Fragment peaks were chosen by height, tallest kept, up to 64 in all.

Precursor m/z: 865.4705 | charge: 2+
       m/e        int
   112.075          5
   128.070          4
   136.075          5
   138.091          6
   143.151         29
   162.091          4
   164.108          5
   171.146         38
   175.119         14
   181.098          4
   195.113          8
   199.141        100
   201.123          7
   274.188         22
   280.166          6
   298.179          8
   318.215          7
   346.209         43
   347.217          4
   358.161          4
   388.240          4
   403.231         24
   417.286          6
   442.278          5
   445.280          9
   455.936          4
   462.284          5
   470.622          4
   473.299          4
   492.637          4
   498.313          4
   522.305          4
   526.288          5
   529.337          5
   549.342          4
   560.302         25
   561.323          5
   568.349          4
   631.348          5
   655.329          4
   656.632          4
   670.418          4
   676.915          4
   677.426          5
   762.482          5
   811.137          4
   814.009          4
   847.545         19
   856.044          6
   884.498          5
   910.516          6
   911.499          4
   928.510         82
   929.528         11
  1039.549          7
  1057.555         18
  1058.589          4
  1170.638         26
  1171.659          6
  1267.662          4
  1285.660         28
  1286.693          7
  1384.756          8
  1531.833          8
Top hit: [Dimethyl]-AVFVDLEPTVIDEVR, 0.90
Modified residues: dimethylation on the N-terminus
Elemental formula: C79H128N18O25
Calculated monoisotopic mass: 1728.9298 Da
Bonds covered: 10 of 14
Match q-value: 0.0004
Order not fixed by the main ion series: A1-V2, P8-V10, I11-D12
Fragment ions: a2 = 171.146, y1 = 175.119, b2 = 199.141, TV internal = 201.123, y2 = 274.188, PTV-H2O internal = 280.166, PTV internal = 298.179, a3 = 318.215, b3 = 346.209, DLE internal = 358.161, y3 = 403.231, a4 = 417.286, b4 = 445.280, PTVID internal = 526.288, b5 = 560.302, y5 = 631.348, PTVIDE internal = 655.329, y8 = 928.510, y9-H2O = 1039.549, y9 = 1057.555, y10 = 1170.638, y11-H2O = 1267.662, y11 = 1285.660

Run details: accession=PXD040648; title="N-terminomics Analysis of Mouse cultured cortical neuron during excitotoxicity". Origin (species): Mus musculus. The study asks which neuronal proteins are proteolytically processed during glutamate-induced excitotoxicity, using N-terminomics (TAILS) on cultured mouse cortical neurons. Untreated neurons and neurons treated with 100 µM glutamate, with or without 20 µM calpeptin, for 30 or 240 min were differentially dimethyl-labelled and combined 1:1, in three biological replicates. These runs appear to be fractions of a calpeptin plus glutamate, 240 min, replicate 3 mix. RIPA lysates, acetone precipitation, reduction/alkylation, light/heavy formaldehyde dimethylation, 1:1 mixing, trypsin digestion, polyglycerol-aldehyde negative selection of N-terminal peptides (TAILS), SDB-RPS desalting, fractionation, LC-MS/MS on LTQ-Orbitrap. Experimental condition: strain: C57BL/6; material: primary cortical neurons (embryonic, 7 days in vitro); medium: neurobasal medium with B27; extract: N-terminal peptide enrichment (TAILS); fraction: fraction 1. The proteins had been digested by trypsin. Instrument = LTQ Orbitrap; fragmentation = HCD.